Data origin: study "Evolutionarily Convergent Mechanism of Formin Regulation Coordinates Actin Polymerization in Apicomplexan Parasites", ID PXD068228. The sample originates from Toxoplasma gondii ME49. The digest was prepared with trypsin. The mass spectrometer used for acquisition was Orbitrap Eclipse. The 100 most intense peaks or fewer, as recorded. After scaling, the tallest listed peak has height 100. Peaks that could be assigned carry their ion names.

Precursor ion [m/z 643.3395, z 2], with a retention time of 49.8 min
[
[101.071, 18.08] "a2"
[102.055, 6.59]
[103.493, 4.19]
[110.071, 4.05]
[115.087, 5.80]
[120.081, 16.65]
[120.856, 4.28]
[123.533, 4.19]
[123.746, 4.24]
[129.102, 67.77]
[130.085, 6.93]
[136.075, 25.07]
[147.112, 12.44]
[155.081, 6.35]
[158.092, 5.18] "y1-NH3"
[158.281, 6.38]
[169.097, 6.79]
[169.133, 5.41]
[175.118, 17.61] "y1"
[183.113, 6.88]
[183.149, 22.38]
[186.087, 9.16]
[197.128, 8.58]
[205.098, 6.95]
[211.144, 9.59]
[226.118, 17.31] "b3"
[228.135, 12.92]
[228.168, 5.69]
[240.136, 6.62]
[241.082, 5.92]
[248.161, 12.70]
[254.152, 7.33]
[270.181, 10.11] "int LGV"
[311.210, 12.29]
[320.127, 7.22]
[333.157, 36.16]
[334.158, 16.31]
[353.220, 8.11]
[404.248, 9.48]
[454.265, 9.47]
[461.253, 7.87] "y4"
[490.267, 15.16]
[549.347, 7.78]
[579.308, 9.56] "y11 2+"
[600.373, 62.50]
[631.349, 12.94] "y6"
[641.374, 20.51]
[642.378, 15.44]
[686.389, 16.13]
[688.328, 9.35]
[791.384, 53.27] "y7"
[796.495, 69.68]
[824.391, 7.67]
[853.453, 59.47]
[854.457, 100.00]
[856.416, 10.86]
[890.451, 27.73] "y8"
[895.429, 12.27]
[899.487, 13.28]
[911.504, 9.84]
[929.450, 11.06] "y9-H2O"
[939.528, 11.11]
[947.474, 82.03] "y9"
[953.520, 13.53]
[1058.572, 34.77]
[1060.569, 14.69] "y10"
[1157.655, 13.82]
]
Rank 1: AGPLGVC[Carbamidomethyl]GLSAQR (confidence 0.99)
Mods: carbamidomethylation on C7
Chemical formula: C53H92N18O17S
Calculated monoisotopic mass: 1284.6609 Da
Precursor mass error: +2.8 ppm
Intensity explained: 24%
Cleavages seen: 8 of 12
Source protein: Uncharacterized protein (TGME49_225230, S8GF15)
Location: 575-587
Protein's organism: Toxoplasma gondii
Measured neutral mass: 1284.664 Da